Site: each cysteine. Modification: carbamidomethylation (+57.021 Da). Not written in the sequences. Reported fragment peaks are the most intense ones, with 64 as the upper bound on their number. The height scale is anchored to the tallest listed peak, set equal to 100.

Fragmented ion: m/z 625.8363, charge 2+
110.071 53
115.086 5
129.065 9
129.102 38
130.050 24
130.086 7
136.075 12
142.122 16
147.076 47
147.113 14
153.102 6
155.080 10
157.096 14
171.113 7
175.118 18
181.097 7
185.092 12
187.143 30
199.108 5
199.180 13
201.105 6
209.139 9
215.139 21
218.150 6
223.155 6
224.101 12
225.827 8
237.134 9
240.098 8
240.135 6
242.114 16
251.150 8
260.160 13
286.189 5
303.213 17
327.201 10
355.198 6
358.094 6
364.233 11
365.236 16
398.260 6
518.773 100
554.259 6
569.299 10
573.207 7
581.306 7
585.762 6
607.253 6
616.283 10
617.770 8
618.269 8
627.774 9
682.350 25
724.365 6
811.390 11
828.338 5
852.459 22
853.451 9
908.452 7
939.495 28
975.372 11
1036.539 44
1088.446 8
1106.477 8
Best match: ITPSGITYDRK
Estimated probability: 0.99
Competing matches: none close
PTMs: none; Elemental formula: C55H91N15O18; Calculated mass: 1249.6667 Da; Precursor error: -6.9 ppm; Bond coverage: 8 of 10; Protein: E3 ubiquitin-protein ligase CHIP (STUB1, Q9UNE7); Location: 245-255; Neutral mass: 1249.658 Da; Stretches of unproven order: G5-I6, Y8-D9
Peak labels: {"y(1)": 147.113, "y(2)": 303.213, "y(4)": 581.306, "y(5)": 682.350, "y(7)": 852.459, "y(8)": 939.495, "y(9)": 1036.539, "y(9)++": 518.773, "y(10)++": 569.299, "b(2)": 215.139, "y(1)-H2O": 129.102, "y(1)-NH3": 130.086, "y(2)-NH3": 286.189, "a(2)": 187.143, "int(PSG-H2O)": 224.101, "int(PSG)": 242.114, "int(PSGI)": 355.198, "Imm-Y": 136.075}

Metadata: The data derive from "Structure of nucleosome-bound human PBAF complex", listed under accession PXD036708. The sample is from Homo sapiens. The sample: strain: Expi293F; material: purified recombinant PBAF complex bound to acetylated nucleosome; treatment: DSS cross-linking with ADP-BeF3. The proteins were cleaved with trypsin. MS/MS on Q Exactive, fragmentation by HCD.